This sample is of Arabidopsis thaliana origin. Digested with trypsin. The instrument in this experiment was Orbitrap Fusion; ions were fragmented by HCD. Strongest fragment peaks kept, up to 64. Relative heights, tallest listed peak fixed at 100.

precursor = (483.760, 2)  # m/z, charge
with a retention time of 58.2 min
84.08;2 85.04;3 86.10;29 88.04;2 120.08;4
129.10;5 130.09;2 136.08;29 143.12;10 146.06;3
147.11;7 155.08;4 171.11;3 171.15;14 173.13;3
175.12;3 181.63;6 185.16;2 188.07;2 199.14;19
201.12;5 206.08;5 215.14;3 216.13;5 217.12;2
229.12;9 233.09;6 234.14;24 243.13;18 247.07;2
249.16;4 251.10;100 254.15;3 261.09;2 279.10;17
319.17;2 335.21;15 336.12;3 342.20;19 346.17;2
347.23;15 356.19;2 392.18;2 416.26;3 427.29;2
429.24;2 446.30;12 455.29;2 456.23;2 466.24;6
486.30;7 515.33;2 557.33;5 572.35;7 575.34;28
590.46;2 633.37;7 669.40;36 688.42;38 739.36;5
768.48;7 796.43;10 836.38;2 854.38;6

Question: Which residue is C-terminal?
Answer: The residue is lysine (K).

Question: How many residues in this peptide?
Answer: The peptide has 8 residues.

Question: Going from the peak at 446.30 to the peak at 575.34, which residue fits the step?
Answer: A gap of 129.04 fits glutamate (E), residue mass 129.04.

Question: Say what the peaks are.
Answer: 147.11: y1 +K; 234.14: y2 +S; 347.23: y3 +I; 446.30: y4 +V; 575.34: y5 +E; 688.42: y6 +I; 279.10: b2 +DY; 392.18: b3 +I; 129.10: y1-18; 130.09: y1-17; 216.13: y2-18; 217.12: y2-17; 215.14: y4-17^2; 557.33: y5-18; 261.09: b2-18; 88.04: a1; 251.10: a2; 173.13: internal IS-28; 201.12: internal IS; 229.12: internal EV; 243.13: internal IE; 342.20: internal IEV; 429.24: internal EVIS; 455.29: internal IEVI; 84.08: imm K-17; 86.10: imm L/I; 136.08: imm Y

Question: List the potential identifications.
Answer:
1. DYIEVISK [very high, 99%]

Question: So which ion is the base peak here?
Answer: That's a2 at m/z 251.10, in other words the first 2 residues (DY), charge 1+, minus CO.

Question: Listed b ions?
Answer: b2 and b3.

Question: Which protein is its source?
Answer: Endoplasmin homolog (HSP90-7, Q9STX5), residues 207 to 214; number of other genes with the same peptide: 3.

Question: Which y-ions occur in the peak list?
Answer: y1, y2, y3, y4, y5 and y6.